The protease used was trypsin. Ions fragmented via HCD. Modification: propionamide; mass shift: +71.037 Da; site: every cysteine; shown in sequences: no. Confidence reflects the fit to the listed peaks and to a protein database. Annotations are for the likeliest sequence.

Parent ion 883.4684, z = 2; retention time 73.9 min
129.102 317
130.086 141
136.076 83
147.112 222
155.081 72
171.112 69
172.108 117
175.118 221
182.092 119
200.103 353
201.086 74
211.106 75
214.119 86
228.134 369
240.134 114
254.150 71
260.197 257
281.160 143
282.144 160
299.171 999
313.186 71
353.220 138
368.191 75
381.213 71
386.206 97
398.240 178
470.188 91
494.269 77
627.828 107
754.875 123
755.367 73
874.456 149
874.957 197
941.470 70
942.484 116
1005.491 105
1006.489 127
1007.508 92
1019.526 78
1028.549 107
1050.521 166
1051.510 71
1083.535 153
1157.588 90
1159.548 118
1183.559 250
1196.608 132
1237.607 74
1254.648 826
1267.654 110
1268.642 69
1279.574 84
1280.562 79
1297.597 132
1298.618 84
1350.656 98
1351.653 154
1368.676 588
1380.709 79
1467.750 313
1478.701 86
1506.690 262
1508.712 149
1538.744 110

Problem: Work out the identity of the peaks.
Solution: {"y1": 175.118, "y8": 1028.549, "y9": 1157.588, "y10": 1254.648, "y10++": 627.828, "y11": 1368.676, "y12": 1467.750, "b2": 200.103, "b3": 299.171, "b4": 398.240, "y10-NH3": 1237.607, "y11-NH3": 1351.653, "b2-H2O": 182.092, "b3-H2O": 281.160, "b3-NH3": 282.144, "b4-NH3": 381.213, "b5-H2O": 494.269, "a2": 172.108, "p-H2O++": 874.456, "p-NH3++": 874.957, "int AV": 171.112, "int VN": 214.119, "int VVN": 313.186, "imm. Y": 136.076}

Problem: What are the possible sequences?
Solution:
* QAVVNPENTFYSIKR (secure)

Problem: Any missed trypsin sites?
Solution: 1 missed, following K14.

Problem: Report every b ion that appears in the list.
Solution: b2, b3 and b4.

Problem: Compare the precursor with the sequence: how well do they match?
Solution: Error +3.6 ppm vs. calculated m/z 883.4652.

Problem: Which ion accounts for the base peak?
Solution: The ion observed at m/z 299.171 is b3. It represents the first 3 residues (QAV), charge 1+.